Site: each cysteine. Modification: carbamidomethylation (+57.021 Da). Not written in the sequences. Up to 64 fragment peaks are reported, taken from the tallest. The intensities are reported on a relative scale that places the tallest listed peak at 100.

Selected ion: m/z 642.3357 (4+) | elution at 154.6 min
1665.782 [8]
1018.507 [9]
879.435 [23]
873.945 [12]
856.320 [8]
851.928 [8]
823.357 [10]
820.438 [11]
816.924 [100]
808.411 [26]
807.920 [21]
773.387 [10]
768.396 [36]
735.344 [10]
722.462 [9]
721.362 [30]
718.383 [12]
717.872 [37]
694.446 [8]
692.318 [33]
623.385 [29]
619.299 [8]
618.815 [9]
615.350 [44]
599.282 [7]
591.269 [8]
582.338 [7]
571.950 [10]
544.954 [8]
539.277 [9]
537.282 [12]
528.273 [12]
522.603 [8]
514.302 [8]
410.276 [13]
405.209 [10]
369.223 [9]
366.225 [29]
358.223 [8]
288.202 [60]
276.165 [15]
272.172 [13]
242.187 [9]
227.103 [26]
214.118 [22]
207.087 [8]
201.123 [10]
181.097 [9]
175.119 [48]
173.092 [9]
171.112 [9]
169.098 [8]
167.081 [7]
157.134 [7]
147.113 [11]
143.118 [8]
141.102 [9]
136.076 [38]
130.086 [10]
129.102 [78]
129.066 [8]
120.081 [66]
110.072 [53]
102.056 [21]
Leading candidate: KIS(ph)VVNVNPTNIRPHSDTPEIR
How sure: very strong, 99%
Mods: phosphorylation on S3
Elemental formula: C107H181N34O37P
Calculated monoisotopic mass: 2565.3065 Da
Mass error: +2.8 ppm
Intensity explained: 52%
Cleavages seen: 10 of 21
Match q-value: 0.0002
Protein: TRAF2 and NCK-interacting protein kinase (TNIK, Q9UKE5)
Organism: Homo sapiens
Precursor neutral mass: 2565.314 Da
Marked peaks: 102.056 imm. E; 110.072 imm. H; 175.119 y1; 214.118 internal VN; 227.103 internal PE; 242.187 b2; 288.202 y2; 410.276 b4-H3PO4; 514.302 y4; 544.954 y14+++; 582.338 internal PTNIR; 615.350 y5; 623.385 b6-H3PO4; 717.872 y12++; 721.362 b6; 722.462 b7-H3PO4; 768.396 y13++; 807.920 y14-H2O++; 808.411 y14-NH3++; 816.924 y14++; 820.438 b7; 873.945 y15++; 1018.507 b18-NH3++

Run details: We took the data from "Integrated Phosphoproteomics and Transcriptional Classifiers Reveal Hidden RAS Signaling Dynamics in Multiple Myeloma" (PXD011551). Taxonomy: Homo sapiens. The proteins underwent trypsin digestion. Fragmentation by HCD; spectra measured on Q Exactive Plus.